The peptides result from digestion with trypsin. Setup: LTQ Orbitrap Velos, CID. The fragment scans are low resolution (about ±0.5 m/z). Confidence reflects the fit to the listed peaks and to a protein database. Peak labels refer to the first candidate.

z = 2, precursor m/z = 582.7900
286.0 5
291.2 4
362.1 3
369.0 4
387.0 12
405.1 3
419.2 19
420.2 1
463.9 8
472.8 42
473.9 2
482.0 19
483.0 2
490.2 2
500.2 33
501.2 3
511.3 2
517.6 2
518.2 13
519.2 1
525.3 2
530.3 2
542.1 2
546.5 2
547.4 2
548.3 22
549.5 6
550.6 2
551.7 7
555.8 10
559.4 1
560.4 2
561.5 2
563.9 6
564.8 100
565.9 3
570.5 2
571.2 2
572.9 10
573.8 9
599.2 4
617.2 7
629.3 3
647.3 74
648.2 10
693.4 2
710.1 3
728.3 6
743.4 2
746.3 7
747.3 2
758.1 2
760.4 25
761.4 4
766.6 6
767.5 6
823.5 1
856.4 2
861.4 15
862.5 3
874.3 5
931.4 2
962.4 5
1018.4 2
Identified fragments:
291.2,y3 +GSK
362.1,y4 +A
419.2,y5 +G
548.3,y6 +E
647.3,y7 +V
760.4,y8 +I
861.4,y9 +T
962.4,y10 +T
482.0,y10^2
405.1,b4
518.2,b5 +I
617.2,b6 +V
746.3,b7 +E
874.3,b9 +GA
931.4,b10 +G
1018.4,b11 +S
629.3,y7-H2O
472.8,y10-H2O^2
286.0,b3-H2O
387.0,b4-H2O
500.2,b5-H2O
599.2,b6-H2O
728.3,b7-H2O
856.4,b9-H2O
420.2,y5 M+1
501.2,b5-H2O M+1
519.2,b5 M+1
549.5,y6 M+1
648.2,y7 M+1
747.3,b7 M+1
761.4,y8 M+1
862.5,y9 M+1
Top candidate: DSTTIVEGAGSK [0.99]
Molecular formula: C47H81N13O21
Mass error: -1.3 ppm
Share of listed intensity explained: 64%
Backbone bonds with an ion: 10 of 11
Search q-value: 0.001
Measured neutral mass: 1163.565 Da
Order not fixed by the main ion series: D1-S2